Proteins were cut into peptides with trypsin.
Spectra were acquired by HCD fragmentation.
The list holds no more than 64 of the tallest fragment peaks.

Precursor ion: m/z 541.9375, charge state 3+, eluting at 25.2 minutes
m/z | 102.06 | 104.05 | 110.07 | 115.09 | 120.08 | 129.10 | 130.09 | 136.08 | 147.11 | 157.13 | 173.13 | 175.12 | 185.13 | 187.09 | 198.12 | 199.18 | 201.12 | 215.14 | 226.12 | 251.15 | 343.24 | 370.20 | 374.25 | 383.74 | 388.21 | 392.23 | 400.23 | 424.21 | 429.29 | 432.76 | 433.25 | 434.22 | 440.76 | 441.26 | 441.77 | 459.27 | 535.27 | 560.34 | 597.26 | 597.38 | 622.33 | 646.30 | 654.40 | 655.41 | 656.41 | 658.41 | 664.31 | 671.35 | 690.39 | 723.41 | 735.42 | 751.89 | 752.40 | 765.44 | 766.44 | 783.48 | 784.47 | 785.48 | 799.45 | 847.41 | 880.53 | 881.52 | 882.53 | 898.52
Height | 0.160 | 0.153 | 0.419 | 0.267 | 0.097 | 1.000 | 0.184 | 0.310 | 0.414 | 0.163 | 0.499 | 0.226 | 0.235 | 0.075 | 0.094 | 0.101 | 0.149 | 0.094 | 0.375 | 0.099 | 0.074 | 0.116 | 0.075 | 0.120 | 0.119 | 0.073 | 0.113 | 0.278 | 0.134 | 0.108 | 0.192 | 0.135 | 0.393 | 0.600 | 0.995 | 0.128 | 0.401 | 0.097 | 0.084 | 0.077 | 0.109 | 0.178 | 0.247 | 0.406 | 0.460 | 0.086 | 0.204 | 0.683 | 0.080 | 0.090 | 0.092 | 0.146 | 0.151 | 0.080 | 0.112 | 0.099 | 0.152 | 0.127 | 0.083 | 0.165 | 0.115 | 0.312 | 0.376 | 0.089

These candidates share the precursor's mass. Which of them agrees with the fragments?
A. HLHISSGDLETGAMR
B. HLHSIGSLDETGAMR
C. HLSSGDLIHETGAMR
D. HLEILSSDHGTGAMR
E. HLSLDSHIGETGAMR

A, which is HLHISSGDLETGAMR. Count of matched b and y ions: 8 for A, 6 for B, 6 for C, 4 for D and 5 for E.

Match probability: 99%
Matched peaks:
| m/z | ion |
|---|---|
| 175.12 | y1 |
| 434.22 | y4 |
| 535.27 | y5 |
| 664.31 | y6 |
| 251.15 | b2 |
| 388.21 | b3 |
| 847.41 | b8 |
| 424.21 | b8^2 |
| 646.30 | y6-H2O |
| 370.20 | b3-H2O |
| 102.06 | immonium E |
| 104.05 | immonium M |
| 110.07 | immonium H |